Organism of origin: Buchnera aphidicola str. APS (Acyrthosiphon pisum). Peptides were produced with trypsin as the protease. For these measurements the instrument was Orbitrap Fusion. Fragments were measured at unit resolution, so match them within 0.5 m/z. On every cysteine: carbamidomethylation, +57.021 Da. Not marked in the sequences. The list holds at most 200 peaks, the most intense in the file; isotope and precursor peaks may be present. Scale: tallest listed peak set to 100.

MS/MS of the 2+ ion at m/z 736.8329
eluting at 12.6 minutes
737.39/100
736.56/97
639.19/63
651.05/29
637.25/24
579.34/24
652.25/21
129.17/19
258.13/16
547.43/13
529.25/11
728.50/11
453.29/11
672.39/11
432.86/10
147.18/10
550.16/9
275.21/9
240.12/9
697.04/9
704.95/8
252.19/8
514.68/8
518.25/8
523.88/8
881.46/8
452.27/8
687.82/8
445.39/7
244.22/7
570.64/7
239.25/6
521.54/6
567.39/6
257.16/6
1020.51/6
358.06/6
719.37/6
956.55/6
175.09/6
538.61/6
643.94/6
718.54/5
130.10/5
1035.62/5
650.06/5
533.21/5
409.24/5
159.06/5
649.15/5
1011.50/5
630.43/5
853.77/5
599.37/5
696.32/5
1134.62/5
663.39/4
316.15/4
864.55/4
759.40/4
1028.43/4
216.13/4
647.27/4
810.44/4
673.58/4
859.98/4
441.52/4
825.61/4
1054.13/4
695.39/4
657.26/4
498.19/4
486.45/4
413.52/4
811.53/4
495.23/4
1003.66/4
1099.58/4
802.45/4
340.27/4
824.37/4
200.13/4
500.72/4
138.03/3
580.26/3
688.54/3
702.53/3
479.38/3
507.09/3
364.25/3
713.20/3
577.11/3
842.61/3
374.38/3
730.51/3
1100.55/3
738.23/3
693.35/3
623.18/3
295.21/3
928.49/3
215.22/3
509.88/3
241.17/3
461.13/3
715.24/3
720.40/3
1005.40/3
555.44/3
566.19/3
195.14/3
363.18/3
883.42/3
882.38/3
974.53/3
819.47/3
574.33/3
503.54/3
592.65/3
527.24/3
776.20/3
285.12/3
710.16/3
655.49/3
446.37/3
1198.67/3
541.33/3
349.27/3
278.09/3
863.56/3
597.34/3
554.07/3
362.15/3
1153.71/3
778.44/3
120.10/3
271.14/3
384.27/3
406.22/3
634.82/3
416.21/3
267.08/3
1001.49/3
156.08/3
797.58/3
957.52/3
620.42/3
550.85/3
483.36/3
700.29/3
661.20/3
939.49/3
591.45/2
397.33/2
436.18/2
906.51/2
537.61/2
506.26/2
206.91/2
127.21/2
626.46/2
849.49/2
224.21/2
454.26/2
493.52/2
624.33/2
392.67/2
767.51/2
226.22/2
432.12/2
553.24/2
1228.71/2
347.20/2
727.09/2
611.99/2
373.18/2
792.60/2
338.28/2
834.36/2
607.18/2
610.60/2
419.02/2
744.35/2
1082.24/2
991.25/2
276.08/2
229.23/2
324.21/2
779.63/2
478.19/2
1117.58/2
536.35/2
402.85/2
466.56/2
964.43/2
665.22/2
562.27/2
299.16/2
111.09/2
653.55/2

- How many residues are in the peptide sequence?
  Residues: 12.

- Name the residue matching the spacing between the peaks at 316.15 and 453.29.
  Spacing 137.14 -> histidine (H), residue mass 137.06.

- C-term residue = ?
  Lysine, symbol K.

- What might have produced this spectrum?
  WEHNQDAM[+15.9949]AVQK
Confidence: near certain
Could also be: none

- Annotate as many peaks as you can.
  y1-H2O at 129.17 | y1 at 147.18 | y2-H2O at 257.16 | y2-NH3 at 258.13 | y2 at 275.21 | b2 at 316.15 | y3 at 374.38 | y4 at 445.39 | y4 iso1 at 446.37 | b3 at 453.29 | b3 iso1 at 454.26 | b4-NH3 at 550.16 | b4 at 567.39 | y10 2+ at 579.34 | y11 2+ at 643.94 | y6 at 663.39 | b5 at 695.39 | y7 at 778.44 | b6 at 810.44 | b7 at 881.46 | b7 iso1 at 882.38 | y8 at 906.51 | y9 at 1020.51 | b8 at 1028.43

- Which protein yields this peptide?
  Transaldolase (tal, P57194), residues 282 to 293.